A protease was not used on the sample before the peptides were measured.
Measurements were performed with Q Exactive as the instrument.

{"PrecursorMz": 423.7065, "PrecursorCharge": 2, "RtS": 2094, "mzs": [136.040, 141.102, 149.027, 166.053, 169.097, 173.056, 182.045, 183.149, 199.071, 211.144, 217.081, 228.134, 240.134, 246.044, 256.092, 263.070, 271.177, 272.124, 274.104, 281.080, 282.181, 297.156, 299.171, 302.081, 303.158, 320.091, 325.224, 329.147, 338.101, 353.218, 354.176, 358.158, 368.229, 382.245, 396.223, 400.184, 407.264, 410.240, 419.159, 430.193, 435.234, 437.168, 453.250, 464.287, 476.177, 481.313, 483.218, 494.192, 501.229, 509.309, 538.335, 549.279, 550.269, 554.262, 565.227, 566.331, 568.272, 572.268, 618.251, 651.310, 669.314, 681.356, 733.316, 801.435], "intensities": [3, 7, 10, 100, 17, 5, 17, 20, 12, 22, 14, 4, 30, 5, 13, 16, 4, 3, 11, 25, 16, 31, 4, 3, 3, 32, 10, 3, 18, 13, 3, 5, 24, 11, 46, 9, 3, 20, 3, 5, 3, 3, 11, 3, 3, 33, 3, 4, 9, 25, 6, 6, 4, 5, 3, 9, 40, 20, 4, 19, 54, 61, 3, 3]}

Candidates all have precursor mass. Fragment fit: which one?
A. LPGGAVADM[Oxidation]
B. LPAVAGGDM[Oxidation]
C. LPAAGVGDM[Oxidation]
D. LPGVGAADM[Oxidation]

Pick C, LPAAGVGDM[Oxidation].

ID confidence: 99%
Ions assigned: y1 at 166.053, b8 at 681.356, PAAGV internal at 396.223, a6 at 481.313, y3-H2O at 320.091, PAAG internal at 297.156, PAA internal at 240.134, b6 at 509.309, y2 at 281.080, b2 at 211.144, b5 at 410.240, y7-CH4SO at 572.268, a2 at 183.149, y3 at 338.101, PA internal at 169.097, b3 at 282.181, y2-H2O at 263.070, y2-CH4SO at 217.081, b4 at 353.218, y3-CH4SO at 274.104, a5 at 382.245, a4 at 325.224, y6-CH4SO at 501.229, b7 at 566.331, PA-CO internal at 141.102, a7 at 538.335, y5-CH4SO at 430.193, GD internal at 173.056, y5 at 494.192, AAGV internal at 299.171, AGV internal at 228.134, y7-H2O at 618.251, y5-H2O at 476.177, y8 at 733.316, y4 at 437.168, y4-H2O at 419.159, y6 at 565.227, GVGD internal at 329.147, VGD internal at 272.124